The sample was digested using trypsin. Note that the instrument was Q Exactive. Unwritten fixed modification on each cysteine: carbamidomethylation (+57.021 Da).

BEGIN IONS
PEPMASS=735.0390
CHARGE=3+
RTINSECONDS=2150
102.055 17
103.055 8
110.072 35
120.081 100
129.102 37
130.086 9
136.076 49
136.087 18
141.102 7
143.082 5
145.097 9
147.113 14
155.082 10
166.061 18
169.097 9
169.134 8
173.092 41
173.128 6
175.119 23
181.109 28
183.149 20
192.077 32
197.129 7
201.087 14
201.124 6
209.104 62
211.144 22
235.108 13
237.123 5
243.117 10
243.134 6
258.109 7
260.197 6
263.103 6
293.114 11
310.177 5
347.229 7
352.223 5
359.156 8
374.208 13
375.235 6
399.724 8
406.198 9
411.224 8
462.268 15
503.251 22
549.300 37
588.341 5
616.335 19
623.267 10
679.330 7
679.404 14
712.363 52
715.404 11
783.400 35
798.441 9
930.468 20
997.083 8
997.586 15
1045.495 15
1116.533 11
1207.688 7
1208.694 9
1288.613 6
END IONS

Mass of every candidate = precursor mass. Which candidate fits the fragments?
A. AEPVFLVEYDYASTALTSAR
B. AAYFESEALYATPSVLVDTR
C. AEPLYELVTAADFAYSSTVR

Which one? C, AEPLYELVTAADFAYSSTVR. Matched b and y ion counts: 2 for A, 2 for B and 12 for C.

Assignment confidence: 99%
Annotated peaks:
- imm(F), 120.08
- y(6), 712.36
- imm(Y), 136.08
- a(2), 173.09
- y(5), 549.30
- y(7), 783.40
- y(1), 175.12
- int(PL), 211.14
- int(EPLY), 503.25
- y(8), 930.47
- int(PL-CO), 183.15
- int(PLYEL), 616.34
- imm(E), 102.06
- y(4), 462.27
- y(9), 1045.50
- b(2), 201.09
- int(AY), 235.11
- int(PLY), 374.21
- int(PLYELV), 715.40
- int(YE), 293.11
- y(10), 1116.53
- int(LYE), 406.20
- b(4), 411.22
- int(TAAD), 359.16
- int(AAD), 258.11
- int(EL), 243.13
- y(12), 1288.61
- y(3), 375.24
- int(VT-CO), 173.13
- int(VT), 201.12
- int(DF), 263.10
- int(AA), 143.08